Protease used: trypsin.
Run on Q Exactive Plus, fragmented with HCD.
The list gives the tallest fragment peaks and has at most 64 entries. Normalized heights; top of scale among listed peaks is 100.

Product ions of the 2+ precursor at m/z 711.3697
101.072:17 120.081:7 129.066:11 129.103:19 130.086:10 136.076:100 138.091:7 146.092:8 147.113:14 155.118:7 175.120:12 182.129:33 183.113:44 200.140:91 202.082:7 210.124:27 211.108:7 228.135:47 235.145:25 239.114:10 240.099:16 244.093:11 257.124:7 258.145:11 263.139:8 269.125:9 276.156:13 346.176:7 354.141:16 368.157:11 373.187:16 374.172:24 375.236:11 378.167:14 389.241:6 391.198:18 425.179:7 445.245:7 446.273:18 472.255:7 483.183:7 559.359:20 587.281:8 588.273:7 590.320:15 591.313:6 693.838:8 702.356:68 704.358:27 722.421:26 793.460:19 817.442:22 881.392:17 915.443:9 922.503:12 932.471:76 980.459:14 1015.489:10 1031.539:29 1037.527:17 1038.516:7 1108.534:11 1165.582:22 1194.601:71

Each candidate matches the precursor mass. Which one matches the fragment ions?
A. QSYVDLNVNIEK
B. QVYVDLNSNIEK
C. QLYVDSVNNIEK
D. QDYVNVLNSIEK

B fits best.

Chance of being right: 99%
Annotation: 147.113 is y1 +K, 276.156 is y2 +E, 389.241 is y3 +I, 590.320 is y5 +SN, 704.358 is y6 +N, 817.442 is y7 +L, 932.471 is y8 +D, 1031.539 is y9 +V, 1194.601 is y10 +Y, 228.135 is b2 +QV, 391.198 is b3 +Y, 129.103 is y1-H2O, 130.086 is y1-NH3, 258.145 is y2-H2O, 915.443 is y8-NH3, 210.124 is b2-H2O, 211.108 is b2-NH3, 373.187 is b3-H2O, 374.172 is b3-NH3, 472.255 is b4-H2O, 587.281 is b5-H2O, 588.273 is b5-NH3, 1015.489 is b9-H2O, 101.072 is a1, 200.140 is a2, 702.356 is parent-H2O^2, 202.082 is internal-NS, 235.145 is internal-VY-CO, 263.139 is internal-VY, 378.167 is internal-YVD, 136.076 is imm(Y)